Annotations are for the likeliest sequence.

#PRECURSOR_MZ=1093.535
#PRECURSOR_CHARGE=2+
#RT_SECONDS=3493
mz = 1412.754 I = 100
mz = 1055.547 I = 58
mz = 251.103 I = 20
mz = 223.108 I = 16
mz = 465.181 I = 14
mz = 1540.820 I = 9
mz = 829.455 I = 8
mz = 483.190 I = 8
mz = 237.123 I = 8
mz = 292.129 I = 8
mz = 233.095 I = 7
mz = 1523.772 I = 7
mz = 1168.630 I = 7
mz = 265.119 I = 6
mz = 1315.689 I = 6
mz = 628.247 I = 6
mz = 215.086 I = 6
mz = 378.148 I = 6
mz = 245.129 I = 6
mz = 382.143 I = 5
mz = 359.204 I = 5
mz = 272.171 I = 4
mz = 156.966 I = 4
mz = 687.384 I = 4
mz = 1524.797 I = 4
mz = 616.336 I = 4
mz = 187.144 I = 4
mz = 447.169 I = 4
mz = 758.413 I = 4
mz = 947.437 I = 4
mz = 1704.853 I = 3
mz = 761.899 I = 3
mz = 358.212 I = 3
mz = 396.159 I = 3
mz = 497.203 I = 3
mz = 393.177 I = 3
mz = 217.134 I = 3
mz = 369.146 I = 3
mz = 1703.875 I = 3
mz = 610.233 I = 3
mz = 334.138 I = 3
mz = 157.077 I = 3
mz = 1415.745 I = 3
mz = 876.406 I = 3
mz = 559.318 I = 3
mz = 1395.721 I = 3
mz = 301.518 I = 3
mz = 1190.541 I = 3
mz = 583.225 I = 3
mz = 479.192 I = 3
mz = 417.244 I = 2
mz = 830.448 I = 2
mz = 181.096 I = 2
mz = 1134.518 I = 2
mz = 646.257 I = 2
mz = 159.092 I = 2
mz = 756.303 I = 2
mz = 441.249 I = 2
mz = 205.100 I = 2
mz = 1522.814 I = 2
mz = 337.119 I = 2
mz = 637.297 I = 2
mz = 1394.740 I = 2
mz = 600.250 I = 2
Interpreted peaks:
272.171: y2+ +PR
359.204: y3+ +S
559.318: y5+ +SI
616.336: y6+ +G
687.384: y7+ +A
758.413: y8+ +A
829.455: y9+ +A
1055.547: y11+ +PE
1168.630: y12+ +L
1315.689: y13+ +F
1412.754: y14+ +P
1540.820: y15+ +Q
1703.875: y16+ +Y
251.103: b2+ +SY
382.143: b3+ +M
483.190: b4+ +T
646.257: b5+ +Y
1394.740: y14-H2O+
1395.721: y14-NH3+
1522.814: y15-H2O+
1523.772: y15-NH3+
761.899: y15-H2O++
233.095: b2-H2O+
465.181: b4-H2O+
628.247: b5-H2O+
756.303: b6-H2O+
223.108: a2+
217.134: internal PF-CO
237.123: internal TY-CO
245.129: internal PF
265.119: internal TY
292.129: internal YQ
358.212: internal PFL
378.148: internal YMT-H2O
393.177: internal TYQ
396.159: internal YMT
Match: SYMTYQPFLPEAAAGSISPR
Conf.: 0.99
Elemental formula: C99H148N24O30S
Monoisotopic mass: 2185.0514 Da
Explained intensity: 81%
Bond coverage: 15 of 19
Protein: NAD(P)/FAD-dependent oxidoreductase (OGH68_14210, A0ABY6I8F8)
Residues: 43-62

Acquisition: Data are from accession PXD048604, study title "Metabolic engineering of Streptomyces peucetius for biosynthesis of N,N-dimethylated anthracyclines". Taxon: Streptomyces peucetius subsp. caesius. The sample was digested using trypsin. Instrument used: Q Exactive HF. Fragmentation used: HCD.